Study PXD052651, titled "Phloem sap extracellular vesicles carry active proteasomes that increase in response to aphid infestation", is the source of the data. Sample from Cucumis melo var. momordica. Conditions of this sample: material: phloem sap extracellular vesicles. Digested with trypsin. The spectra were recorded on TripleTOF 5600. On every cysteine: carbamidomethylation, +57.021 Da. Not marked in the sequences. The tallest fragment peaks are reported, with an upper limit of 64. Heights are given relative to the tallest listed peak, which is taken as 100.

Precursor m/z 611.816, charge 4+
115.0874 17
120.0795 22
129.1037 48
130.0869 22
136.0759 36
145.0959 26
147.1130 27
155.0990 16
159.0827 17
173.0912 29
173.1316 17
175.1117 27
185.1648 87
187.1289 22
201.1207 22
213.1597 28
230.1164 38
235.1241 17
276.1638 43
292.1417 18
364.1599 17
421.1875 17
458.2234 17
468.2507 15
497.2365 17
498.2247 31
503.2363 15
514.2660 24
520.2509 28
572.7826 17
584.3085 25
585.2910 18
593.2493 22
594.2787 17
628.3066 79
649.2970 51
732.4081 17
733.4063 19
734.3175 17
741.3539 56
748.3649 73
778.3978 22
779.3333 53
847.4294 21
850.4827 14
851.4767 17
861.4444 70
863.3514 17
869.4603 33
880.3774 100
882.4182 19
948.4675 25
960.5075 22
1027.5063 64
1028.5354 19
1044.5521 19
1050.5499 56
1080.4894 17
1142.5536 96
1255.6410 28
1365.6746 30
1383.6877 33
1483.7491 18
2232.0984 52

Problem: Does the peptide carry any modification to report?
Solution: No, none to report.

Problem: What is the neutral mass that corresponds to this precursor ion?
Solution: With 1.00728 as the proton mass, (m/z − 1.00728) × 4 = 2443.235 Da.

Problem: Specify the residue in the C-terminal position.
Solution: It is lysine (K).

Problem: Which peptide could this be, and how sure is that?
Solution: IVGPHEVEVTQLDGTKICYSAK, probability 99%

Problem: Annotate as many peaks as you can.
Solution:
129.1037  y1-H2O
130.0869  y1-NH3
136.0759  Y immonium
147.1130  y1
185.1648  a2
201.1207  y2-NH3
213.1597  b2
292.1417  internal GPH
364.1599  internal PHE
458.2234  internal EVTQ
468.2507  y4
514.2660  y9^2
732.4081  b7
741.3539  y6
861.4444  b8
869.4603  y7
960.5075  b9
1027.5063  y9
1142.5536  y10
1255.6410  y11
1365.6746  y12-H2O
1383.6877  y12
2232.0984  y20

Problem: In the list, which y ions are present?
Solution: y1, y4, y6, y7, y9, y10, y11, y12 and y20.

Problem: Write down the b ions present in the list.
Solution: b2, b7, b8 and b9.

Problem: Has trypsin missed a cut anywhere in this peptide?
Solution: The count is 1, after K16.